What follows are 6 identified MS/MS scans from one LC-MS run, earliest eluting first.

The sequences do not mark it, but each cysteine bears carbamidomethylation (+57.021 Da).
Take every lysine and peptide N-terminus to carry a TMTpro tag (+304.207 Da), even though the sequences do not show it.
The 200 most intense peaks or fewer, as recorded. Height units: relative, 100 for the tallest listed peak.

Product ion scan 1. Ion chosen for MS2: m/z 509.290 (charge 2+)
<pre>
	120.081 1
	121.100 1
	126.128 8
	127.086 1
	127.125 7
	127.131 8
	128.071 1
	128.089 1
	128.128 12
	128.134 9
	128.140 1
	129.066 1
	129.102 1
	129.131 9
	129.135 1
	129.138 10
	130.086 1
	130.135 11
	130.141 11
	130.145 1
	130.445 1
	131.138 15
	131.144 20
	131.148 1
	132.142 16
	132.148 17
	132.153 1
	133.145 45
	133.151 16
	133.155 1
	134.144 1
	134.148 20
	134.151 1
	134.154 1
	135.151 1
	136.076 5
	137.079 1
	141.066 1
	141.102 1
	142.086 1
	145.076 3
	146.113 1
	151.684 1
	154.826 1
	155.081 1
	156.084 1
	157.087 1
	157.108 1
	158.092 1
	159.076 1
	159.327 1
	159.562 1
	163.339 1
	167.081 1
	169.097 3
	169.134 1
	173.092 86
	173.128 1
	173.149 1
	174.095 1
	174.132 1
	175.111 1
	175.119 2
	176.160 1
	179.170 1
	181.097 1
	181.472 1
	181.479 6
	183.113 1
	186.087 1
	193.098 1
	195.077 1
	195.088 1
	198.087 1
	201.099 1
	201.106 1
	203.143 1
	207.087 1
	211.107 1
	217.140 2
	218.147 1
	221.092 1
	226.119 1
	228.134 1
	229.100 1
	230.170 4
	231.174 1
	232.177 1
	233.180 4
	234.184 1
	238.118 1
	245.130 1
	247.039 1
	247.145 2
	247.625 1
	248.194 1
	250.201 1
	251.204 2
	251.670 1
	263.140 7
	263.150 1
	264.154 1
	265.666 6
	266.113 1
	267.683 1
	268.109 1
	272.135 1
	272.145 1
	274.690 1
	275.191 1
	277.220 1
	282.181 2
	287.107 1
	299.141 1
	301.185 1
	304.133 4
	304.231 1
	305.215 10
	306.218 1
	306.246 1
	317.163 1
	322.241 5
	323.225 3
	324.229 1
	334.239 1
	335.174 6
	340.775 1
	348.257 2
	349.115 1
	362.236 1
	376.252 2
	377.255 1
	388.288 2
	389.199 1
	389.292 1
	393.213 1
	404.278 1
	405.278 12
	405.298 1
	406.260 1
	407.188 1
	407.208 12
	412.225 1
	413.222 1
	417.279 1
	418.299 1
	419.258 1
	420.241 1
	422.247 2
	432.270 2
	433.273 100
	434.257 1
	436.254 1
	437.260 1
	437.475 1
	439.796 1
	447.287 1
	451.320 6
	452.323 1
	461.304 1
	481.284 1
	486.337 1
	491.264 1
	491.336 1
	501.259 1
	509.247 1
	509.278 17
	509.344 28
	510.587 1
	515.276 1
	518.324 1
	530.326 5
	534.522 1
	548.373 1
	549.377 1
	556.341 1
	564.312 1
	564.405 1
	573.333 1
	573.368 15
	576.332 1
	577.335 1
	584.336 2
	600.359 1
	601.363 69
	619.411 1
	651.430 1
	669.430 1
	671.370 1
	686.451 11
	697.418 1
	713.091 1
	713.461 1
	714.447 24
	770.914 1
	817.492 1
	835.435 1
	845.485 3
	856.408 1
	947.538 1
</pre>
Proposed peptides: {"QPAIMPG": "very likely, 90%"}
Labelled peaks:
y2: 173.092
y3: 304.133
b1: 433.273
b2: 530.326
b3: 601.363
b4: 714.447
b5: 845.485
y2-18: 155.081
b3-17: 584.336
b4-17: 697.418
a1: 405.278
a3: 573.368
a4: 686.451
a5: 817.492
int. PA-28: 141.102
int. PA: 169.097
int. MP-28: 201.106
int. MP: 229.100
int. IM: 245.130
int. PAI: 282.181
int. PAIM: 413.222
cleaved tag: 305.215
tag reporter: 126.128
tag reporter: 127.125
tag reporter: 127.131
tag reporter: 128.128
tag reporter: 128.134
tag reporter: 128.140
tag reporter: 129.131
tag reporter: 129.135
tag reporter: 129.138
tag reporter: 130.135
tag reporter: 130.141
tag reporter: 130.145
tag reporter: 131.138
tag reporter: 131.144
tag reporter: 131.148
tag reporter: 132.142
tag reporter: 132.148
tag reporter: 132.153
tag reporter: 133.145
tag reporter: 133.151
tag reporter: 133.155
tag reporter: 134.144
tag reporter: 134.148
tag reporter: 134.151
tag reporter: 134.154
tag reporter: 135.151
y2+i: 174.095
cleaved tag+i: 306.218

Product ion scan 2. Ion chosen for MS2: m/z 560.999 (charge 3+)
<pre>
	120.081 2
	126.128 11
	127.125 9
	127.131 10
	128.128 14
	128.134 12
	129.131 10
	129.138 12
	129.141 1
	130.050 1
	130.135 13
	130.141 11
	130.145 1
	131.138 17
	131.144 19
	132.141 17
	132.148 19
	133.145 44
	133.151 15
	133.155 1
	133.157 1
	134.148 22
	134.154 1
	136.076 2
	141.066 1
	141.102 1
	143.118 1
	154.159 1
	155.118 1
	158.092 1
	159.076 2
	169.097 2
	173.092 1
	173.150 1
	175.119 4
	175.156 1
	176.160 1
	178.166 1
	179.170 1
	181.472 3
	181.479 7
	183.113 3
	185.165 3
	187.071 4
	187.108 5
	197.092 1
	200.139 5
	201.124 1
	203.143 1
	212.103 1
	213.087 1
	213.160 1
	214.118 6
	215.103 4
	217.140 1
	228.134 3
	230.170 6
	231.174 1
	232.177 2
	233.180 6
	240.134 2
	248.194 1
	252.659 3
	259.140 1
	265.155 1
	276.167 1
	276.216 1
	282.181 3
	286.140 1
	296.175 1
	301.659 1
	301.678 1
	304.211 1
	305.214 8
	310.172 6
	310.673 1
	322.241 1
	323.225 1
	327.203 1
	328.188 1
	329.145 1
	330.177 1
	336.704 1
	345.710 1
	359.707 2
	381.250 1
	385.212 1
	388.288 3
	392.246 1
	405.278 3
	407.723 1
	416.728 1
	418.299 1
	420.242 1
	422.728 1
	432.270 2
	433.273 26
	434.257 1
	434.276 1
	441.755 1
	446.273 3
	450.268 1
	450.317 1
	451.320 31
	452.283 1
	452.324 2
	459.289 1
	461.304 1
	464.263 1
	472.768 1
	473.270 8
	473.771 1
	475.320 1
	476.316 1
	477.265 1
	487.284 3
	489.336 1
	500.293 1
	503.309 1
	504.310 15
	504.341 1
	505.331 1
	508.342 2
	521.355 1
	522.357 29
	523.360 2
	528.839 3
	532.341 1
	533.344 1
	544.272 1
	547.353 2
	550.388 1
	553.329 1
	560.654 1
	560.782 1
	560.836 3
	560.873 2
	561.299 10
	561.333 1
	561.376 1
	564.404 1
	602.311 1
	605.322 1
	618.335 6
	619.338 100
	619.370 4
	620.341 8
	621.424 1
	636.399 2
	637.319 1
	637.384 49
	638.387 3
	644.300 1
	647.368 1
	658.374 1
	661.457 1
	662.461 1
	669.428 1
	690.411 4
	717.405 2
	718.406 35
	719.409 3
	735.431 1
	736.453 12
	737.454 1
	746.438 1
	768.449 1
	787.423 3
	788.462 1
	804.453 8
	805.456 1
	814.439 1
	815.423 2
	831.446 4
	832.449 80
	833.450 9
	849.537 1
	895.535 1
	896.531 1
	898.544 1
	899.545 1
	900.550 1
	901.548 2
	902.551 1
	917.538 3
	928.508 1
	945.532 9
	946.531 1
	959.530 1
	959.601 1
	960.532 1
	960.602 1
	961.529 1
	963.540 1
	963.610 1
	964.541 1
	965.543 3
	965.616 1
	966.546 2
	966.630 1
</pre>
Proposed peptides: {"QADVNLVN[+0.9840]AK": "near certain, 99%"}
Labelled peaks:
y1: 451.320
y2: 522.357
y3: 637.384
y4: 736.453
y5: 849.537
b1: 433.273
b2: 504.310
b3: 619.338
b4: 718.406
b5: 832.449
b6: 945.532
y2-17: 505.331
y3-18: 619.370
b2-17: 487.284
b3-17: 602.311
b5-18: 814.439
b5-17: 815.423
b6-17: 928.508
a1: 405.278
a2: 476.316
a4: 690.411
a5: 804.453
a6: 917.538
int. AD-28: 159.076
int. LV-28: 185.165
int. AD: 187.071
int. DV-28: 187.108
int. NL-28: 200.139
int. LV: 213.160
int. VN: 214.118
int. DV: 215.103
int. NL: 228.134
int. ADV: 286.140
int. VNL: 327.203
int. LVN[+0.9840]: 328.188
int. DVN: 329.145
cleaved tag: 305.214
tag reporter: 126.128
tag reporter: 127.125
tag reporter: 127.131
tag reporter: 128.128
tag reporter: 128.134
tag reporter: 129.131
tag reporter: 129.138
tag reporter: 129.141
tag reporter: 130.135
tag reporter: 130.141
tag reporter: 130.145
tag reporter: 131.138
tag reporter: 131.144
tag reporter: 132.141
tag reporter: 132.148
tag reporter: 133.145
tag reporter: 133.151
tag reporter: 133.155
tag reporter: 133.157
tag reporter: 134.148
tag reporter: 134.154
b1+i: 434.276
y1+i: 452.324
y2+i: 523.360
b3+i: 620.341
y3+i: 638.387
b4+i: 719.409
y4+i: 737.454
a5+i: 805.456
b5+i: 833.450
b6+i: 946.531

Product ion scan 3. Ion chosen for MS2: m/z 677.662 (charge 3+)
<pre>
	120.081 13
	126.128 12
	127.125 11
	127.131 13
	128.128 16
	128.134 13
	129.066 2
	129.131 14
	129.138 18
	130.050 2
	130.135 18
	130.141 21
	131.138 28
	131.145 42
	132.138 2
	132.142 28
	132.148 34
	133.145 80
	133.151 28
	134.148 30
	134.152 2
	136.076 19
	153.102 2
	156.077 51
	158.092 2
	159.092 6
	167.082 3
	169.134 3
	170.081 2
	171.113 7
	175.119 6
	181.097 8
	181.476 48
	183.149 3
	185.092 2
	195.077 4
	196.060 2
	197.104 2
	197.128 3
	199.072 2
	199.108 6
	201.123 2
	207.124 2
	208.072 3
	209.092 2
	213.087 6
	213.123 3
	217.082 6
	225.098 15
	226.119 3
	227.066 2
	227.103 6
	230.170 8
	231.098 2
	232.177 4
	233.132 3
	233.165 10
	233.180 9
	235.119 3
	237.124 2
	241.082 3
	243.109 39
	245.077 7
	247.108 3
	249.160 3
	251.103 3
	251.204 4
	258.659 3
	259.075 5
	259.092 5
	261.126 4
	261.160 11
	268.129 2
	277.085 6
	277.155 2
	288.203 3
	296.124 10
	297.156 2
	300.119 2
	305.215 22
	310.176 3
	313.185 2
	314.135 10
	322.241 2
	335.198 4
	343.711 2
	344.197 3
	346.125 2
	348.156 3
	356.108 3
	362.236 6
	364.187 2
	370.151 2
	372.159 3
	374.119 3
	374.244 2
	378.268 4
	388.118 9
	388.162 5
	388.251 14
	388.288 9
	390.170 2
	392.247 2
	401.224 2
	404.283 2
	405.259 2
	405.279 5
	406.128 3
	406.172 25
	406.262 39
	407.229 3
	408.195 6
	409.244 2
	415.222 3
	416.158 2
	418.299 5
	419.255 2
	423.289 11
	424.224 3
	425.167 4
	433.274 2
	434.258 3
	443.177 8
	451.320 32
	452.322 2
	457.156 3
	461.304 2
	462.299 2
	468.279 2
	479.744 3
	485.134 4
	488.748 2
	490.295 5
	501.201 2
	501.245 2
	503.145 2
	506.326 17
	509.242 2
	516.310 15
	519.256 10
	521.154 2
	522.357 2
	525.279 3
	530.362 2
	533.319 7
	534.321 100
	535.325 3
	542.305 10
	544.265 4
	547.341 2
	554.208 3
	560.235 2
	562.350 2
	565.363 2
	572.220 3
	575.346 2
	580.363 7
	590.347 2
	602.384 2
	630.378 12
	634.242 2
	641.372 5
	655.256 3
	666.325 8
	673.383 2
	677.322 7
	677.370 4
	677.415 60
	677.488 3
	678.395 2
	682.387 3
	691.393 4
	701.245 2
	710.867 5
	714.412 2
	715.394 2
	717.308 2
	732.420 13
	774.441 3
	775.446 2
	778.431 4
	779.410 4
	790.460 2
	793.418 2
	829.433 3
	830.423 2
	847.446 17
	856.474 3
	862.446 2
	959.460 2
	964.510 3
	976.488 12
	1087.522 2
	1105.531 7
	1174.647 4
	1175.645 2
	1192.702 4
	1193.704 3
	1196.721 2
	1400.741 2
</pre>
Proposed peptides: {"TQPTDEEM[+15.9949]LFIYSH": "near certain, 99%"}
Labelled peaks:
y1: 156.077
y2: 243.109
y3: 406.172
y4: 519.256
y5: 666.325
y6: 779.410
b1: 406.262
b2: 534.321
b4: 732.420
b5: 847.446
b6: 976.488
b7: 1105.531
y2-18: 225.098
y3-18: 388.162
y4-18: 501.245
y7-64: 862.446
b2-18: 516.310
b4-18: 714.412
b4-17: 715.394
b5-18: 829.433
b5-17: 830.423
b6-17: 959.460
b7-18: 1087.522
a1: 378.268
a2: 506.326
int. PT-28: 171.113
int. PT-18: 181.097
int. TD-18: 199.072
int. PT: 199.108
int. TD: 217.082
int. QP: 226.119
int. DE-18: 227.066
int. EE-28: 231.098
int. M[+15.9949]L-28: 233.132
int. LF-28: 233.165
int. EE-18: 241.082
int. DE: 245.077
int. IY-28: 249.160
int. YS: 251.103
int. EM[+15.9949]-18: 259.075
int. EE: 259.092
int. M[+15.9949]L: 261.126
int. LF: 261.160
int. EM[+15.9949]: 277.085
int. IY: 277.155
int. PTD-18: 296.124
int. PTD: 314.135
int. TDE: 346.125
int. DEE-18: 356.108
int. IYS: 364.187
int. EM[+15.9949]L-18: 372.159
int. DEE: 374.119
int. LFI: 374.244
int. EEM[+15.9949]-18: 388.118
int. EM[+15.9949]L: 390.170
int. EEM[+15.9949]: 406.128
int. M[+15.9949]LF: 408.195
int. FIY: 424.224
int. PTDE: 443.177
int. DEEM[+15.9949]: 521.154
int. PTDEE: 572.220
immonium F: 120.081
immonium Y: 136.076
cleaved tag: 305.215
tag reporter: 126.128
tag reporter: 127.125
tag reporter: 127.131
tag reporter: 128.128
tag reporter: 128.134
tag reporter: 129.131
tag reporter: 129.138
tag reporter: 130.135
tag reporter: 130.141
tag reporter: 131.138
tag reporter: 131.145
tag reporter: 132.138
tag reporter: 132.142
tag reporter: 132.148
tag reporter: 133.145
tag reporter: 133.151
tag reporter: 134.148
tag reporter: 134.152
b2+i: 535.325

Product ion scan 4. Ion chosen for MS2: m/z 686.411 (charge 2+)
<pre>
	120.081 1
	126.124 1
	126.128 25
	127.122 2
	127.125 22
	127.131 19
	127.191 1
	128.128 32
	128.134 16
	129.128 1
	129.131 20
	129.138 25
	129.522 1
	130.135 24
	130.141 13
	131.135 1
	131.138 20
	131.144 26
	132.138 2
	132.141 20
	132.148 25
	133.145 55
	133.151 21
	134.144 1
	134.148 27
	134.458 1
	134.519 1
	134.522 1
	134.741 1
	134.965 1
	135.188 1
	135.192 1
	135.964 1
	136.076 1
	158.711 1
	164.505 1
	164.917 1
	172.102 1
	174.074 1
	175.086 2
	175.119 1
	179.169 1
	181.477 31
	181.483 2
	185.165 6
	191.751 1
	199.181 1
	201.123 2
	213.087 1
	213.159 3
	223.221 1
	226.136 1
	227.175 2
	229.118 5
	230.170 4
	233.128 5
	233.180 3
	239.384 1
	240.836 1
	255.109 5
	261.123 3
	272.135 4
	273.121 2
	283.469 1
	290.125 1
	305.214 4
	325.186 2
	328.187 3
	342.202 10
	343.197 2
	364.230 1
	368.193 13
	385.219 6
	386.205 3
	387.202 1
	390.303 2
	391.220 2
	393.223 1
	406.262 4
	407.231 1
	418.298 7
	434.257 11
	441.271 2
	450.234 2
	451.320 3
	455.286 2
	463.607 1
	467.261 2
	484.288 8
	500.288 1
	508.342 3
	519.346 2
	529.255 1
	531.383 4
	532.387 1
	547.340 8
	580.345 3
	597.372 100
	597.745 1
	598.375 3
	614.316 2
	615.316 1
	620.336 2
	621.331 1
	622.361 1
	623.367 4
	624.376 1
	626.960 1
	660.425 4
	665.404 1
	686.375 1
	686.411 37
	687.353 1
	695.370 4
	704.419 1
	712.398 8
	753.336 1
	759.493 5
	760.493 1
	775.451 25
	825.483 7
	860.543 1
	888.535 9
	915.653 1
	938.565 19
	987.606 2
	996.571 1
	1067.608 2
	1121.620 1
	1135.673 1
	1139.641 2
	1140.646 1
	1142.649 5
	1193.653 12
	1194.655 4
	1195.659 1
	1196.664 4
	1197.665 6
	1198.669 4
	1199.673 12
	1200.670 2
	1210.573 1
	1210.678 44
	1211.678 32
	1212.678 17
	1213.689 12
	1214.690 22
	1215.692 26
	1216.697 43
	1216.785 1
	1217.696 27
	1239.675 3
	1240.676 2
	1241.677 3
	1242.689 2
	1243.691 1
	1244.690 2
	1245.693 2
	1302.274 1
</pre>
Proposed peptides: {"EIIDLVLD[-18.0106]R": "very likely, 90%"}
Labelled peaks:
y1: 175.119
y2: 272.135
y3: 385.219
y4: 484.288
y5: 597.372
y6: 712.398
y7: 825.483
y8: 938.565
b1: 434.257
b2: 547.340
b3: 660.425
b4: 775.451
b5: 888.535
b6: 987.606
y2-17: 255.109
y3-17: 368.193
y4-17: 467.261
y5-17: 580.345
y6-17: 695.370
a1: 406.262
a2: 519.346
a5: 860.543
precursor^2: 686.411
int. LV-28: 185.165
int. II-28: 199.181
int. ID-28: 201.123
int. LV: 213.159
int. II: 227.175
int. ID: 229.118
int. DLV: 328.187
int. IID: 342.202
int. IDLV: 441.271
int. IIDL: 455.286
cleaved tag: 305.214
tag reporter: 126.124
tag reporter: 126.128
tag reporter: 127.122
tag reporter: 127.125
tag reporter: 127.131
tag reporter: 128.128
tag reporter: 128.134
tag reporter: 129.128
tag reporter: 129.131
tag reporter: 129.138
tag reporter: 130.135
tag reporter: 130.141
tag reporter: 131.135
tag reporter: 131.138
tag reporter: 131.144
tag reporter: 132.138
tag reporter: 132.141
tag reporter: 132.148
tag reporter: 133.145
tag reporter: 133.151
tag reporter: 134.144
tag reporter: 134.148
y5+i: 598.375

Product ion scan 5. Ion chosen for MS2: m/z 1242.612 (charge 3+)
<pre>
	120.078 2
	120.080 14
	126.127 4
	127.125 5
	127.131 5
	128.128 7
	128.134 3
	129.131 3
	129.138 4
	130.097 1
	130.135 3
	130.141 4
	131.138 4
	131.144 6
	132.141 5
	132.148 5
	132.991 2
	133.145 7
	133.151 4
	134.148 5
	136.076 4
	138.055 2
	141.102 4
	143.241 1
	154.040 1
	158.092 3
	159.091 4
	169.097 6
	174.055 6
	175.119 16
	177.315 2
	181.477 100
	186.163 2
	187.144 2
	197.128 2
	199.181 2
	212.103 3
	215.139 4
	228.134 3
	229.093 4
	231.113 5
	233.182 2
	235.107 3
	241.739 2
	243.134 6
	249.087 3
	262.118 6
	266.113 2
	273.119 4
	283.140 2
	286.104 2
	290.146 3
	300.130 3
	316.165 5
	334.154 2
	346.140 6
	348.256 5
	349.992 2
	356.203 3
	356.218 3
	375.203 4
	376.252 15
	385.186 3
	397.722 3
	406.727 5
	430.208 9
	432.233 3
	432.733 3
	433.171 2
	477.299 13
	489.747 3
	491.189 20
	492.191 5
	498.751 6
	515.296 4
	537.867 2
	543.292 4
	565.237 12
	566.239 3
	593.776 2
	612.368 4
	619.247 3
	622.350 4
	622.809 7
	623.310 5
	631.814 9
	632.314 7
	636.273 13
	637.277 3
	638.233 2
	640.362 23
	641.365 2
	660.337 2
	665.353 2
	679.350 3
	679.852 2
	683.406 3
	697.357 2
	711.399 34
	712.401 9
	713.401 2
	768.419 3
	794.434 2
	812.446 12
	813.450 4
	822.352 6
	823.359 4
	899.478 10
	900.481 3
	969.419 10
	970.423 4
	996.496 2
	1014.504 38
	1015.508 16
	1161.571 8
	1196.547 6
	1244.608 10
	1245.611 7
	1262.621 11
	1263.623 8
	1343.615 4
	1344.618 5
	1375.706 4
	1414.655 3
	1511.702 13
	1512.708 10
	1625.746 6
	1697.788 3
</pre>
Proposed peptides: {"ATYATSDFTLLELNNAANPAFNLFWAGW[+31.9898]DR": "very likely, 90%"}
Labelled peaks:
y1: 175.119
y2: 290.146
y4: 565.237
y5: 636.273
y6: 822.352
y7: 969.419
y9: 1196.547
y10: 1343.615
y11: 1414.655
y12: 1511.702
y13: 1625.746
b1: 376.252
b2: 477.299
b3: 640.362
b4: 711.399
b5: 812.446
b6: 899.478
b7: 1014.504
b8: 1161.571
b9: 1262.621
b10: 1375.706
y1-17: 158.092
y2-17: 273.119
y3-17: 491.189
y5-17: 619.247
b3-18: 622.350
b5-18: 794.434
b7-18: 996.496
b9-18: 1244.608
a1: 348.256
a3: 612.368
a4: 683.406
int. PA-28: 141.102
int. PA: 169.097
int. TL-28: 187.144
int. TL-18: 197.128
int. NP: 212.103
int. TL: 215.139
int. LN: 228.134
int. NN: 229.093
int. YA: 235.107
int. LE: 243.134
int. FN: 262.118
int. ANP: 283.140
int. NNA: 300.130
int. PAF: 316.165
int. FW: 334.154
int. LLE: 356.218
int. FNL: 375.203
int. NPAF: 430.208
int. PAFNL: 543.292
immonium F: 120.080
immonium Y: 136.076
immonium W: 159.091
tag reporter: 126.127
tag reporter: 127.125
tag reporter: 127.131
tag reporter: 128.128
tag reporter: 128.134
tag reporter: 129.131
tag reporter: 129.138
tag reporter: 130.135
tag reporter: 130.141
tag reporter: 131.138
tag reporter: 131.144
tag reporter: 132.141
tag reporter: 132.148
tag reporter: 133.145
tag reporter: 133.151
tag reporter: 134.148
y3-17+i: 492.191
y4+i: 566.239
y5+i: 637.277
b3+i: 641.365
b4+i: 712.401
b4+2i: 713.401
b5+i: 813.450
y6+i: 823.359
b6+i: 900.481
y7+i: 970.423
b7+i: 1015.508
b9-18+i: 1245.611
b9+i: 1263.623
y10+i: 1344.618
y12+i: 1512.708

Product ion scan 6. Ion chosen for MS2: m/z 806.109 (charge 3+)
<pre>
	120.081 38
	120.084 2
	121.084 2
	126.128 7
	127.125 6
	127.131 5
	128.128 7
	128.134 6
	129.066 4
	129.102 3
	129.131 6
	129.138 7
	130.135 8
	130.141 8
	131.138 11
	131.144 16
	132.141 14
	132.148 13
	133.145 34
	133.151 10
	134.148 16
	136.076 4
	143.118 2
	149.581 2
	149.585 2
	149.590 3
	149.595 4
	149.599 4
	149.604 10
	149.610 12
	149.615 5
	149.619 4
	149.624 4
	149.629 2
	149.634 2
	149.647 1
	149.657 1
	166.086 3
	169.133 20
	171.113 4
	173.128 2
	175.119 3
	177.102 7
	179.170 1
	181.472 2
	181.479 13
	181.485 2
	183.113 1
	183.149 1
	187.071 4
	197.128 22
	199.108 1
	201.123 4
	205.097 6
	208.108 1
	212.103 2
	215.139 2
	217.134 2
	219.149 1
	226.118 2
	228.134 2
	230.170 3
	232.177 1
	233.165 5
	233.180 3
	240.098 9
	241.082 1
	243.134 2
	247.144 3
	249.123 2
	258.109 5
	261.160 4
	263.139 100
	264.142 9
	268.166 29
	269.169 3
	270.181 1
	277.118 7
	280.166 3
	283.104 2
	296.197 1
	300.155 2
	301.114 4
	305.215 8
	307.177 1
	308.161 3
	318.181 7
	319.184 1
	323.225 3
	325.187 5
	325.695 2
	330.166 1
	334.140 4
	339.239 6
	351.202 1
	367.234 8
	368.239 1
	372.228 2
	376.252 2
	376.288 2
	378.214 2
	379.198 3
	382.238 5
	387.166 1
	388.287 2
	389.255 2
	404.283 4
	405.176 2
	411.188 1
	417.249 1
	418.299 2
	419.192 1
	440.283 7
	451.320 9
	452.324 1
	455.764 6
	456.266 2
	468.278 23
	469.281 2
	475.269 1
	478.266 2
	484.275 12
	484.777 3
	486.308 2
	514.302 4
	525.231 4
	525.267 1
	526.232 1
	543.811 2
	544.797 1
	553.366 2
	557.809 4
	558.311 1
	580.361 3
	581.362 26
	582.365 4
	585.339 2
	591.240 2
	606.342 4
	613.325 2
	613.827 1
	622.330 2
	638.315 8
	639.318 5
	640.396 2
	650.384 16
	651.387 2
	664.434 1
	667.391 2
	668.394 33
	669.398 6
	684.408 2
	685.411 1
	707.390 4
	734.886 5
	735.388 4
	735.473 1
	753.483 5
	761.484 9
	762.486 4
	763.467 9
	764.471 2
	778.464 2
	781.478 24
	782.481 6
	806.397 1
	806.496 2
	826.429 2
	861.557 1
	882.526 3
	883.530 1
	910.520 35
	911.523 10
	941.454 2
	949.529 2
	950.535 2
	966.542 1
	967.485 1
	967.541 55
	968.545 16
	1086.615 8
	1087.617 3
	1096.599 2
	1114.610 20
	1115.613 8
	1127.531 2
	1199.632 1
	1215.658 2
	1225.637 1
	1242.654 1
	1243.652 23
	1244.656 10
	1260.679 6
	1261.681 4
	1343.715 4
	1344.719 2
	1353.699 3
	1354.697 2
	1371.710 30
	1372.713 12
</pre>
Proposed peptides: {"YISLEGFEQPVAVFLGVPF": "near certain, 99%"}
Labelled peaks:
y1: 166.086
y2: 263.139
b1: 468.278
b2: 581.362
b3: 668.394
b4: 781.478
b5: 910.520
b6: 967.541
b7: 1114.610
b8: 1243.652
b9: 1371.710
b3-18: 650.384
b4-18: 763.467
b6-18: 949.529
b7-18: 1096.599
b8-18: 1225.637
b9-18: 1353.699
a1: 440.283
a2: 553.366
a3: 640.396
a4: 753.483
a5: 882.526
a7: 1086.615
a8: 1215.658
a9: 1343.715
int. VA-28: 143.118
int. PV-28: 169.133
int. VA: 171.113
int. IS-28: 173.128
int. GF-28: 177.102
int. IS-18: 183.113
int. EG: 187.071
int. PV: 197.128
int. IS: 201.123
int. GF: 205.097
int. LE-28: 215.139
int. VF-28: 219.149
int. QP: 226.118
int. FL-28: 233.165
int. EQ-18: 240.098
int. LE: 243.134
int. VF: 247.144
int. FE-28: 249.123
int. EQ: 258.109
int. FL: 261.160
int. PVA: 268.166
int. VAV: 270.181
int. FE: 277.118
int. LEG: 300.155
int. AVF: 318.181
int. QPV: 325.187
int. SLE: 330.166
int. EGF: 334.140
int. PVAV: 367.234
int. FEQ-18: 387.166
int. FEQ: 405.176
int. VAVF: 417.249
int. PVAVF: 514.302
immonium F: 120.081
immonium Y: 136.076
cleaved tag: 305.215
tag reporter: 126.128
tag reporter: 127.125
tag reporter: 127.131
tag reporter: 128.128
tag reporter: 128.134
tag reporter: 129.131
tag reporter: 129.138
tag reporter: 130.135
tag reporter: 130.141
tag reporter: 131.138
tag reporter: 131.144
tag reporter: 132.141
tag reporter: 132.148
tag reporter: 133.145
tag reporter: 133.151
tag reporter: 134.148
immonium F+i: 121.084
y2+i: 264.142
int. PVA+i: 269.169
int. AVF+i: 319.184
int. PVAV+i: 368.239
b1+i: 469.281
b2+i: 582.365
b3-18+i: 651.387
b3+i: 669.398
b4-18+i: 764.471
b4+i: 782.481
a5+i: 883.530
b5+i: 911.523
b6-18+i: 950.535
b6+i: 968.545
a7+i: 1087.617
b7+i: 1115.613
b8+i: 1244.656
a9+i: 1344.719
b9-18+i: 1354.697
b9+i: 1372.713

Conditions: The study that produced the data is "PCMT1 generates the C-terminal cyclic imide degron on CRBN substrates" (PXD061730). Species listed for the study: Homo sapiens and Mus musculus. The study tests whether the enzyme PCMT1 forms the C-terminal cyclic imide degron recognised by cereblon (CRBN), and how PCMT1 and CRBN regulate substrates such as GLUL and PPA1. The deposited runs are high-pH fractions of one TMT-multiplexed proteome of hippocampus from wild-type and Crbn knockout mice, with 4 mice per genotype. Sample details: run type: fraction series; material: hippocampus; tmt channels: wild type and Crbn knockout mice (4 each); fraction: 7. Peptides were produced with trypsin as the protease. Tandem mass spectra were obtained on Orbitrap Eclipse by means of HCD fragmentation.